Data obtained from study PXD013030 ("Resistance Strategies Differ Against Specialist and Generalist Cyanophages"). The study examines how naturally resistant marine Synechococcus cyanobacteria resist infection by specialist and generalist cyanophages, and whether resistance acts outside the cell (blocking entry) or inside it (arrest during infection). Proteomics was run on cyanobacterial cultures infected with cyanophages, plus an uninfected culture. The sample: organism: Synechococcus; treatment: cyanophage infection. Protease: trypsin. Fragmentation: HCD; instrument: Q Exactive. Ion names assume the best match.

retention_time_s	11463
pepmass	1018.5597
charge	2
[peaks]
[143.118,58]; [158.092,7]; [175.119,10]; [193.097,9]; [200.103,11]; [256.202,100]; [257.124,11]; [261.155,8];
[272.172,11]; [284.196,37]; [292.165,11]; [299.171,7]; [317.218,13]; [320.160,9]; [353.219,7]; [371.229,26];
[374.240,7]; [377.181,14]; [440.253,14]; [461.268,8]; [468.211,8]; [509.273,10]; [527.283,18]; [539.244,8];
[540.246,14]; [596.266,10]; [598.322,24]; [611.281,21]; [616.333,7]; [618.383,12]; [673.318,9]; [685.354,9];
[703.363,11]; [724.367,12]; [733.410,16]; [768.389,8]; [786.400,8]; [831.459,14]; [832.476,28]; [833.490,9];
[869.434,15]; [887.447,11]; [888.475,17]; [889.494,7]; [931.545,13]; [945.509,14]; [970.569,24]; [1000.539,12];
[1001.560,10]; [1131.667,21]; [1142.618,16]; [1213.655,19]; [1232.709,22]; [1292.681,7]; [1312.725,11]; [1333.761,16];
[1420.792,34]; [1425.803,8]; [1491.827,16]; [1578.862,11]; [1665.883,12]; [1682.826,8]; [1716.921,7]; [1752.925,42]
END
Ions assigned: y3 +GIK 317.218, y6 +TSI 618.383, y7 +D 733.410, y8 +V 832.476, y9 +V 931.545, y11 +LS 1131.667, y12 +T 1232.709, y13 +T 1333.761, y14 +S 1420.792, y15 +A 1491.827, y16 +S 1578.862, y17 +S 1665.883, y18 +S 1752.925, b2 +(cam)-LI 284.196, b3 +S 371.229, b6 +SSA 616.333, b7 +S 703.363, y10-NH3 1001.560, b3-H2O 353.219, b4-H2O 440.253, b5-H2O 527.283, b6-H2O 598.322, b7-H2O 685.354, b8-H2O 786.400, b9-H2O 887.447, b10-H2O 1000.539, a1 143.118, a2 256.202
First choice: (cam)-LISSSASTTLSVVDTSIGIK
Confidence: 0.40